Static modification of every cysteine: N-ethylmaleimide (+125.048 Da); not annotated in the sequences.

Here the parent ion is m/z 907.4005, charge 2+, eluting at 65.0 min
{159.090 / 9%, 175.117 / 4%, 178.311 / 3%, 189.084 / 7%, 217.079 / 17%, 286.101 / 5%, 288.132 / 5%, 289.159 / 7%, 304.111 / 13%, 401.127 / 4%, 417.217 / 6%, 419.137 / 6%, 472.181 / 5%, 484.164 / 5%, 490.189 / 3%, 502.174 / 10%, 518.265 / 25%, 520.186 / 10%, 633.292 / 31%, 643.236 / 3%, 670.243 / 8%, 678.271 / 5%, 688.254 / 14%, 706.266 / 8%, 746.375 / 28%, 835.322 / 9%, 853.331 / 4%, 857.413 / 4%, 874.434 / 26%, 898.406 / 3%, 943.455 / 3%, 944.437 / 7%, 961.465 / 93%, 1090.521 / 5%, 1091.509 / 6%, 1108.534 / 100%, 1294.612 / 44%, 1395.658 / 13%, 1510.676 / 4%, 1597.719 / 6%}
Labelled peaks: 159.090 [imm(W)], 175.117 [y1+], 189.084 [a2+], 217.079 [b2+], 286.101 [b3-H2O+], 288.132 [int TW], 289.159 [y2+], 304.111 [b3+], 401.127 [b4-H2O+], 417.217 [y3+], 419.137 [b4+], 490.189 [int SDTW], 502.174 [b5-H2O+], 518.265 [y4+], 520.186 [b5+], 633.292 [y5+], 678.271 [a6+], 688.254 [b6-H2O+], 706.266 [b6+], 746.375 [y6+], 835.322 [b7-H2O+], 853.331 [b7+], 857.413 [y7-NH3+], 874.434 [y7+], 943.455 [y8-H2O+], 944.437 [y8-NH3+], 961.465 [y8+], 1090.521 [y9-H2O+], 1091.509 [y9-NH3+], 1108.534 [y9+], 1294.612 [y10+], 1395.658 [y11+], 1510.676 [y12+], 1597.719 [y13+]
Peptide: SESDTWFSQLDTQNR, 0.99
Modifications: none
Theoretical neutral mass: 1812.7915 Da
Error: -2.8 ppm
Bonds covered: 13 of 14
Neutral mass: 1812.786 Da

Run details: The study's record names Yarrowia lipolytica and Rhodotorula toruloides. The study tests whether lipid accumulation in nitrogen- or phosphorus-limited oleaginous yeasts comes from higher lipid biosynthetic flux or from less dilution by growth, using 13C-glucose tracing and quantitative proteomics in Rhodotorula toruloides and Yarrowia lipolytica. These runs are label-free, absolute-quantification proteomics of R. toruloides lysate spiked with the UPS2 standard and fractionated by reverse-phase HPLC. Sample conditions: strain: IFO0880; material: cells; method: label-free data-dependent acquisition, Orbitrap Fusion Lumos. Digestion of the proteins employed trypsin. Note that fragmentation was by HCD.